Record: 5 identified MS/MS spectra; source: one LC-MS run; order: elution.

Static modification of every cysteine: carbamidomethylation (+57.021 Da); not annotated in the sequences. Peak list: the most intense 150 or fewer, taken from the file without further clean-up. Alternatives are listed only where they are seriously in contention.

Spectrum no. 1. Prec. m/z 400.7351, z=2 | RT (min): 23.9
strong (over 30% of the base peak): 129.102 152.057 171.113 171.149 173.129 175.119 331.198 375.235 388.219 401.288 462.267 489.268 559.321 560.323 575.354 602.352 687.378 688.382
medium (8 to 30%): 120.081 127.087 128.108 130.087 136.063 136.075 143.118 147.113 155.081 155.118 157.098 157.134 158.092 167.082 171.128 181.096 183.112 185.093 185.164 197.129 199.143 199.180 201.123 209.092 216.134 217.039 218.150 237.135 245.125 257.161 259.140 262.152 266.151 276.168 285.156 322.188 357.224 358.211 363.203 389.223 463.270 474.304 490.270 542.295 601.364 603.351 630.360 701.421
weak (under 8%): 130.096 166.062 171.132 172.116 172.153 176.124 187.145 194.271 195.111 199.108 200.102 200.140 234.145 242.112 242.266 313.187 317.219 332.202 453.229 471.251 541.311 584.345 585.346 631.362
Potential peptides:
1) IGAPSVTR (prob. 99%)
Precursor error: +0.6 ppm; Bond coverage: 7 of 7
Matched peaks:
143.118	a2
158.092	y1-NH3
171.113	b2
175.119	y1
176.124	y1 iso1
259.140	y2-NH3
276.168	y2
357.224	y3-H2O
358.211	y3-NH3
375.235	y3
462.267	y4
463.270	y4 iso1
541.311	y5-H2O
542.295	y5-NH3
559.321	y5
560.323	y5 iso1
630.360	y6
631.362	y6 iso1
687.378	y7
688.382	y7 iso1
Probably co-isolated: VVLTGPSK, 2+, precursor 400.75. Ions: y1 147.113, b2 199.143, y2 234.145, y3 331.198, y4 388.219, y5 489.268, y6 602.352, y7 701.421

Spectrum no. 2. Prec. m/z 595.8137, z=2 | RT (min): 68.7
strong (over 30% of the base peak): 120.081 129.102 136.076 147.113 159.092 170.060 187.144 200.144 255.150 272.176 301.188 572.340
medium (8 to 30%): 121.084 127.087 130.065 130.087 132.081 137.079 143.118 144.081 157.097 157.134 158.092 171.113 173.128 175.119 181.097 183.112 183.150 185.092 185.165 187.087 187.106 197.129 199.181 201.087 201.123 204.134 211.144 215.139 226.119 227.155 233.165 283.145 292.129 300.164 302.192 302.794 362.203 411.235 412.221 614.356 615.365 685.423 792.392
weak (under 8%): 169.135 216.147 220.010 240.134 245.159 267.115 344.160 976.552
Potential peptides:
1) WLVAEYQPGK (prob. 90%)
Precursor error: -0.3 ppm; Bond coverage: 4 of 9
Matched peaks:
129.102	y1-H2O
130.087	y1-NH3
136.076	Y immonium
137.079	Y immonium iso1
147.113	y1
159.092	W immonium
187.106	y2-NH3
204.134	y2
272.176	a2
301.188	y3
302.192	y3 iso1
411.235	y4-H2O
412.221	y4-NH3
792.392	y7

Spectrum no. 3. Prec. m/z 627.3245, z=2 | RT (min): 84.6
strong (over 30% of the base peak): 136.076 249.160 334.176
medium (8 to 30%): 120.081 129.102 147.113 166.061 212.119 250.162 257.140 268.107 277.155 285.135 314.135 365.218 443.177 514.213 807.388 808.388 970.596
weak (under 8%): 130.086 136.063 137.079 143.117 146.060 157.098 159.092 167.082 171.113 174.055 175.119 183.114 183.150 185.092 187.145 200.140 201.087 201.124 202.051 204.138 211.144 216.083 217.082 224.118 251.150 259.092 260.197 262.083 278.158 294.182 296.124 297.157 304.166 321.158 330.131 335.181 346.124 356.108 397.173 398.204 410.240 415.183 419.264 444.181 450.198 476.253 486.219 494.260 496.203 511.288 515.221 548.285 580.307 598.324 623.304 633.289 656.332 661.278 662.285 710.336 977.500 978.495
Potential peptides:
1) YIGLPSEEAFK (prob. 99%)
Precursor error: +0.4 ppm; Bond coverage: 9 of 10
Matched peaks:
120.081	F immonium
129.102	y1-H2O
130.086	y1-NH3
136.076	Y immonium
137.079	Y immonium iso1
143.117	internal IG-CO
147.113	y1
157.098	internal PS-CO
167.082	internal PS-H2O
171.113	internal IG
183.150	internal LP-CO
185.092	internal PS
201.087	internal EA
211.144	internal LP
217.082	internal SE
249.160	a2
250.162	a2 iso1
259.092	internal EE
277.155	b2
278.158	b2 iso1
294.182	y2
296.124	internal PSE-H2O
314.135	internal PSE
330.131	internal EEA
334.176	b3
335.181	b3 iso1
346.124	internal SEE
365.218	y3
443.177	internal PSEE
444.181	internal PSEE iso1
476.253	y4-H2O
494.260	y4
514.213	internal PSEEA
515.221	internal PSEEA iso1
623.304	y5
710.336	y6
807.388	y7
808.388	y7 iso1
977.500	y9
978.495	y9 iso1

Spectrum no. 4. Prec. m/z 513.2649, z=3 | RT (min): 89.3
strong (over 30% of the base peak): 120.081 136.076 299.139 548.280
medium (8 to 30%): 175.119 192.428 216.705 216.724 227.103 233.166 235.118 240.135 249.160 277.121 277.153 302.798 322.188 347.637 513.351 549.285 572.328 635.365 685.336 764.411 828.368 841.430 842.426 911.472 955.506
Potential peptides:
1) GSLYYLGVHPEFR (prob. 90%)
Precursor error: +0.2 ppm; Bond coverage: 5 of 12
Matched peaks:
120.081	F immonium
136.076	Y immonium
175.119	y1
227.103	internal PE
235.118	internal HP
240.135	b3-H2O
249.160	internal LY-CO
277.153	internal LY
322.188	y2
548.280	y4
549.285	y4 iso1
685.336	y5
841.430	y7

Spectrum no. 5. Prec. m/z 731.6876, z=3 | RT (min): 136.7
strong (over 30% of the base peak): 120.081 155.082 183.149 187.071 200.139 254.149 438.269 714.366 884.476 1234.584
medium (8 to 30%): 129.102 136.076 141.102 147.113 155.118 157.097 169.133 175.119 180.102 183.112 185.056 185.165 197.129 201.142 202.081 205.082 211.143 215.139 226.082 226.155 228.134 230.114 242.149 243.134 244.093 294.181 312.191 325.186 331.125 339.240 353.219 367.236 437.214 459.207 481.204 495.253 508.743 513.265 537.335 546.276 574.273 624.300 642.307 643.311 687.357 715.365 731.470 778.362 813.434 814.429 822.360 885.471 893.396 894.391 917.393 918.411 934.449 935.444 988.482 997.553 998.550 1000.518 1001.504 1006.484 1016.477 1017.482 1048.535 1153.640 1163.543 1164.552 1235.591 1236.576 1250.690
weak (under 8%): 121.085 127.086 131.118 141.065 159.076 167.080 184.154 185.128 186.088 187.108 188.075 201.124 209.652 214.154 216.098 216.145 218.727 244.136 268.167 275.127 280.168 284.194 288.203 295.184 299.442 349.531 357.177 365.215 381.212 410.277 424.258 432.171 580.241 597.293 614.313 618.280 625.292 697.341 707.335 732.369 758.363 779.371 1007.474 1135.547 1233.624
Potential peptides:
1) GELHHIDDVFAPLTSNEIEG (prob. 90%)
Precursor error: +1.1 ppm; Bond coverage: 9 of 19
Matched peaks:
120.081	F immonium
121.085	F immonium iso1
159.076	a2
187.071	b2
188.075	b2 iso1
205.082	y2
294.181	internal PLT-H2O
295.184	internal PLT-H2O iso1
312.191	internal PLT
331.125	internal SNE
357.177	internal NEI
432.171	internal TSNE
437.214	b4
459.207	b8²⁺
481.204	internal HIDD
508.743	b9²⁺
513.265	internal PLTSN
546.276	a5
574.273	b5
642.307	internal PLTSNE
643.311	internal PLTSNE iso1
687.357	b6
988.482	a9
1016.477	b9
1017.482	b9 iso1
1135.547	a10
1163.543	b10
1164.552	b10 iso1
1234.584	b11
1235.591	b11 iso1

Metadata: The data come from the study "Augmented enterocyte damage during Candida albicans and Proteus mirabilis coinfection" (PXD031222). The study covers Candida albicans and Proteus mirabilis HI4320. Pellets were bead-beaten in SDS lysis buffer; supernatants were concentrated on C4 SPE. Proteins were reduced, alkylated, acetone-precipitated and digested with trypsin/LysC. Nano-LC on a 50 cm C18 column, positive ESI, Q Exactive HF data-dependent Top15 HCD, label-free. Sample details: strain: HI4320; medium: KBM cell culture medium; treatment: none (unconditioned medium); time: 5 h. Digestion protease: trypsin. The experiment used Q Exactive HF as its mass spectrometer.